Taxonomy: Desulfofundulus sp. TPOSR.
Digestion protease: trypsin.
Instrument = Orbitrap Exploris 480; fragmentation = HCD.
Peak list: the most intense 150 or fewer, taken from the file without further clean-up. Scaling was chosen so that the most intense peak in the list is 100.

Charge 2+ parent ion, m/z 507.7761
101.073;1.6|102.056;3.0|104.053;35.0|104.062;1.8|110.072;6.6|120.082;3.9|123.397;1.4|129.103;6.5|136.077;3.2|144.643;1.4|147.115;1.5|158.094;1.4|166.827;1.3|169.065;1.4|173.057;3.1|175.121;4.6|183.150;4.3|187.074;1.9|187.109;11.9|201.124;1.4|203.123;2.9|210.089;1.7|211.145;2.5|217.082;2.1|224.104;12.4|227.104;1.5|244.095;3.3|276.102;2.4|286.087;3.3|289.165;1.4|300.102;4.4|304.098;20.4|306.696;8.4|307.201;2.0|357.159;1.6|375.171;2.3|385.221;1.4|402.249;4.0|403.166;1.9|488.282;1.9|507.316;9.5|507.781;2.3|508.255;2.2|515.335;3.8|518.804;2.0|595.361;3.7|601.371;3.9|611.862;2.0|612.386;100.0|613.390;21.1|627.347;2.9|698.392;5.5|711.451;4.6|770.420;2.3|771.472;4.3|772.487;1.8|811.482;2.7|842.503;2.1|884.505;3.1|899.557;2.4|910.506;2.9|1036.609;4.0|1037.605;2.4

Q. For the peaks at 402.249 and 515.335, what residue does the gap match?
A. Subtraction gives 113.086, which matches the residue mass of leucine or isoleucine (L/I) (113.084).

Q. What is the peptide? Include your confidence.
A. GDMVPILNR (confidence 0.99)

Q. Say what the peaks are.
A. 104.053: M immonium, 158.094: y1-NH3, 173.057: b2, 175.121: y1, 183.150: int. PI-CO, 211.145: int. PI, 276.102: a3, 286.087: b3-H2O, 289.165: y2, 304.098: b3, 306.696: y5++, 307.201: y5++ isotope, 375.171: a4, 385.221: y3-NH3, 402.249: y3, 403.166: b4, 515.335: y4, 595.361: y5-NH3, 612.386: y5, 613.390: y5 isotope, 711.451: y6, 842.503: y7

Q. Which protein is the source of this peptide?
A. Acetyl-CoA synthase (SAMN02745219_00984, A0A1M6DNG1, Desulfofundulus thermosubterraneus), residues 80 to 88.

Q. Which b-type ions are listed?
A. b2, b3 and b4.

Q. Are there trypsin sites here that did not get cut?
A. Zero.